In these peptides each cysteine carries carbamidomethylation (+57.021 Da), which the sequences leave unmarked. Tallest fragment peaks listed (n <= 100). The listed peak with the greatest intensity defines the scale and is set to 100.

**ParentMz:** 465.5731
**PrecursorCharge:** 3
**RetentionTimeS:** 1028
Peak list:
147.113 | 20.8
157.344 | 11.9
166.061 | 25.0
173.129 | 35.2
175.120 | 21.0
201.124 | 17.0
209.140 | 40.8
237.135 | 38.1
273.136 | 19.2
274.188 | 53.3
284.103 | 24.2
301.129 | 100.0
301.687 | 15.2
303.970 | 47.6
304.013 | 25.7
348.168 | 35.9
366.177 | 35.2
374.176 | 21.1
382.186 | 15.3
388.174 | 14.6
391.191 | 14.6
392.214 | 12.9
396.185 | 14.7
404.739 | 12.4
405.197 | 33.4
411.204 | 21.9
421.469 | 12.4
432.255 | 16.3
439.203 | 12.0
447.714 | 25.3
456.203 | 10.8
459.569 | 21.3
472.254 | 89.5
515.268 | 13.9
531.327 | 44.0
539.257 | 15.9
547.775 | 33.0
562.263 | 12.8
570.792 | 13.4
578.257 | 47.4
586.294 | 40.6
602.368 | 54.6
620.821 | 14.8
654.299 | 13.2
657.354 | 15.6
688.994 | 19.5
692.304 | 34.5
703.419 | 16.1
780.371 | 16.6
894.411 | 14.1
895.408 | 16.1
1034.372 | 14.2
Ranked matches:
1) HVEPDNTAVREK | 99%
Modifications: none
Precursor mass error: +1.8 ppm
Explained intensity: 35%
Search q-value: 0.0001
Observed mass: 1393.697 Da
Peak identities: 147.113 y(1) | 432.255 y(3) | 531.327 y(4) | 602.368 y(5) | 301.687 y(5)(2+) | 703.419 y(6) | 515.268 y(9)(2+) | 237.135 b(2) | 366.177 b(3) | 578.257 b(5) | 692.304 b(6) | 570.792 y(10)-H2O(2+) | 620.821 y(11)-NH3(2+) | 348.168 b(3)-H2O | 388.174 b(7)-H2O(2+) | 209.140 a(2) | 459.569 p-H2O(3+)

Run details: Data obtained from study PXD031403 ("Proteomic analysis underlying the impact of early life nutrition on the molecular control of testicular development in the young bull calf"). This sample is of Bos taurus origin. Digestion: trypsin. Mass spectrometer Q Exactive, fragmentation HCD.